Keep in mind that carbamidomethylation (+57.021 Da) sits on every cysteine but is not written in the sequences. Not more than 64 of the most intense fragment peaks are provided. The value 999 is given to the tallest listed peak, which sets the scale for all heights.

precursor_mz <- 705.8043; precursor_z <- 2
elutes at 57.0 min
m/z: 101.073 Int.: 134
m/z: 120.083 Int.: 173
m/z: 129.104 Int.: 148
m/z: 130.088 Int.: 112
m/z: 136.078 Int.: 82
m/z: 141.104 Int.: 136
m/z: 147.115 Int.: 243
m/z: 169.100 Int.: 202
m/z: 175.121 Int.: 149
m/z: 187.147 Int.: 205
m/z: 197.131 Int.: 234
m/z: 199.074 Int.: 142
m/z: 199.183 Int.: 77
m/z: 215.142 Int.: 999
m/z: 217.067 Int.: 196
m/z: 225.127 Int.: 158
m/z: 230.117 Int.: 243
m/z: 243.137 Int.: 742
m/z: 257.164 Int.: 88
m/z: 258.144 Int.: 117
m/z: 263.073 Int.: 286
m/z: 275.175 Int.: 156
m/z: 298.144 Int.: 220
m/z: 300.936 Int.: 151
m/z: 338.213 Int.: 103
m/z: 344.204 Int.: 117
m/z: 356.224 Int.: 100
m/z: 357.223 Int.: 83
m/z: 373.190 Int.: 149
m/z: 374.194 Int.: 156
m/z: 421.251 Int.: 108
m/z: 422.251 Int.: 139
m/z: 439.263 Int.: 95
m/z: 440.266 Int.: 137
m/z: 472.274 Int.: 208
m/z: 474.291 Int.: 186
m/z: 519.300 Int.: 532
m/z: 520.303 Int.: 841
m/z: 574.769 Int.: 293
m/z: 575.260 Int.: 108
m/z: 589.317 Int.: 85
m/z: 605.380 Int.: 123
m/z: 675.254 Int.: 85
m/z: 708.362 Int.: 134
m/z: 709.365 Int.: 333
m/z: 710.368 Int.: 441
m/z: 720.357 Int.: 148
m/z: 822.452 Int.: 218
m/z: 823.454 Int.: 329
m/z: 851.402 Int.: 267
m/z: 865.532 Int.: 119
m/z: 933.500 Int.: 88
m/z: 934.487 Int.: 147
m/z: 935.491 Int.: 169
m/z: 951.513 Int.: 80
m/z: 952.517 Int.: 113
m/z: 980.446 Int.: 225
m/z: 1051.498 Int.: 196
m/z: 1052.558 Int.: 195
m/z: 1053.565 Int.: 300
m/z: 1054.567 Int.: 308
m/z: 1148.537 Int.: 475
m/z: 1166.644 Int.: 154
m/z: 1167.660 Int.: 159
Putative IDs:
- M(ox)DPAEMMDWIR (very strong)
Theoretical neutral mass: 1409.5778 Da
Error: +11.5 ppm
Matched intensity: 17%
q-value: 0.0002
Peak labels: 175.12 [y1+]; 199.07 [b2-CH4SO+]; 263.07 [b2+]; 474.29 [y3+]; 574.77 [y9++]; 589.32 [y4+]; 720.36 [y5+]; 851.40 [y6+]; 980.45 [y7+]; 1148.54 [y9+]

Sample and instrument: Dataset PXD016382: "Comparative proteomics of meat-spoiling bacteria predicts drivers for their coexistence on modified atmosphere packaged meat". Conditions of this sample: material: bacterial cells; medium: meat simulation medium; time: exponential growth phase. The proteins underwent trypsin digestion. Instrument = Q Exactive HF-X; fragmentation = HCD.